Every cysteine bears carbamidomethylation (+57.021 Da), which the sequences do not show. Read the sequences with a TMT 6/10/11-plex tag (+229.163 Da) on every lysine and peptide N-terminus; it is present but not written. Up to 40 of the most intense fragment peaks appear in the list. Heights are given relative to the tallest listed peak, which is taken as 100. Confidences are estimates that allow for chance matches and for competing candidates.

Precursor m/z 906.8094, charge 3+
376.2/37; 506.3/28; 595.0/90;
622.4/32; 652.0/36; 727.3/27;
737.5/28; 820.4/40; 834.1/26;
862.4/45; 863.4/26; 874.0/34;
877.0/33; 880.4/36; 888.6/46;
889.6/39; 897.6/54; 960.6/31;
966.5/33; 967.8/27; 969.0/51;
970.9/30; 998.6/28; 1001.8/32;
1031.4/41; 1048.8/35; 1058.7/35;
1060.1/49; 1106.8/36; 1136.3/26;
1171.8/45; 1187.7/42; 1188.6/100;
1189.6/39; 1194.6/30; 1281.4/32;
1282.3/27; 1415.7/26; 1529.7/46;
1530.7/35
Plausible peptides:
#1 LYPWGIVEVENPGHCDFVK isolated at M+1 (low)
#2 LYPWGIVEVEN[Deamidated]PGHCDFVK (very low)
Deamidation and a 13C precursor both add about 1 Da.
Source protein: Septin-4 (SEPTIN4, O43236)
Residues: 364-382
Neutral mass: 2717.406 Da (M+1 peak)
Annotation (best match): 376.2 [y1]; 506.3 [b2]; 595.0 [y8 2+]; 622.4 [y3]; 652.0 [y9 2+]; 737.5 [y4]; 897.6 [y5]; 1048.8 [b16 2+]; 1058.7 [b7]; 1106.8 [y17 2+]; 1171.8 [b18 2+]; 1187.7 [b8]; 1188.6 [y8]; 1189.6 [y8 isotope]; 1415.7 [b10]; 1529.7 [b11]

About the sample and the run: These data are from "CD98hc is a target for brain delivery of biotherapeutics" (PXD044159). The sample comes from Homo sapiens. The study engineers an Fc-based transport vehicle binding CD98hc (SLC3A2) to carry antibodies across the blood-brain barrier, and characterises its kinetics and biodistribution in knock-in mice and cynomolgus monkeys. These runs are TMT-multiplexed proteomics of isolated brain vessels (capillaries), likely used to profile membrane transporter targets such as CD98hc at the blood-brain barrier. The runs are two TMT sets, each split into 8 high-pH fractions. Proteolysis: trypsin. Mass spectrometer Orbitrap Fusion, fragmentation CID. Fragment m/z values are accurate only to about 0.5.